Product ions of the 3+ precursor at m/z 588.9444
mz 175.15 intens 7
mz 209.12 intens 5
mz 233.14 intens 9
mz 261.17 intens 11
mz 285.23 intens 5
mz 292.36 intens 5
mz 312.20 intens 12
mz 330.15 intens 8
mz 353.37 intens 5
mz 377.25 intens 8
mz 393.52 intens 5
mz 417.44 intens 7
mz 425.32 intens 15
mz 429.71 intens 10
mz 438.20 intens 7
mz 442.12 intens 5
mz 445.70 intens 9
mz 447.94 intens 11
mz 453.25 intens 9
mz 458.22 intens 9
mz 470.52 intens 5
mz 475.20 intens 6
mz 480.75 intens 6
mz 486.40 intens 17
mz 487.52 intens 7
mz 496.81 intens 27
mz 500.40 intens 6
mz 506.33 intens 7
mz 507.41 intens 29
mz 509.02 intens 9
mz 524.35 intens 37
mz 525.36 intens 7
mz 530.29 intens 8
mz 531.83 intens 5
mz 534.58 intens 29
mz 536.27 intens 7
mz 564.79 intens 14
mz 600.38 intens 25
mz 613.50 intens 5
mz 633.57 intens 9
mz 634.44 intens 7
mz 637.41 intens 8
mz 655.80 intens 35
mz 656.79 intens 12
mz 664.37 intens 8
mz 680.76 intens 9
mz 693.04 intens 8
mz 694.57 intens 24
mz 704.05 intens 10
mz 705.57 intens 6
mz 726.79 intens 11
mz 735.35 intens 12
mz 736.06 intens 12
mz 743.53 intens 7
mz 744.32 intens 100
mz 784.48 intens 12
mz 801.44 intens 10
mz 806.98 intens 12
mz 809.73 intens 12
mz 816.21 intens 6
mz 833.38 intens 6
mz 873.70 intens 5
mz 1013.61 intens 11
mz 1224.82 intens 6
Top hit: YNC[+57.0215]QAN[+0.9840]GFDGIVLHR (high)
Modified residues: carbamidomethylation on C3 and deamidation on N6 | Chemical formula: C76H113N23O24S | Monoisotopic mass: 1763.8050 Da | Backbone bonds with an ion: 11 of 14 | From protein: Ig-like domain-containing protein (MXAN_5752, Q1D0D4) | Residues: 71-85 | Precursor neutral mass: 1763.811 Da | Stretches of unproven order: A5-N6, G7-D9
Matched peaks:
m/z 175.15: y1
m/z 261.17: b2-NH3
m/z 312.20: y2
m/z 425.32: y3
m/z 438.20: b3
m/z 496.81: y13^3
m/z 506.33: y4-H2O
m/z 507.41: y9^2 or y4-NH3
m/z 524.35: y4
m/z 525.36: y4 13C
m/z 536.27: b9^2
m/z 564.79: b10^2 or y10^2
m/z 600.38: y11^2
m/z 637.41: y5
m/z 655.80: y12-H2O^2 or y12-NH3^2
m/z 664.37: y12^2
m/z 694.57: y6
m/z 735.35: y13-H2O^2 or b6-NH3
m/z 744.32: y13^2
m/z 801.44: y14^2
m/z 1013.61: y9

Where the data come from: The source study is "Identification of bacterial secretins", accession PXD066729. The sample: organism: Myxococcus xanthus; strain: DK1622; material: cell envelope. The peptides come from proteins digested with trypsin. Instrument used: LTQ Orbitrap Elite. Fragmentation used: CID. Fragment m/z values are accurate only to about 0.5.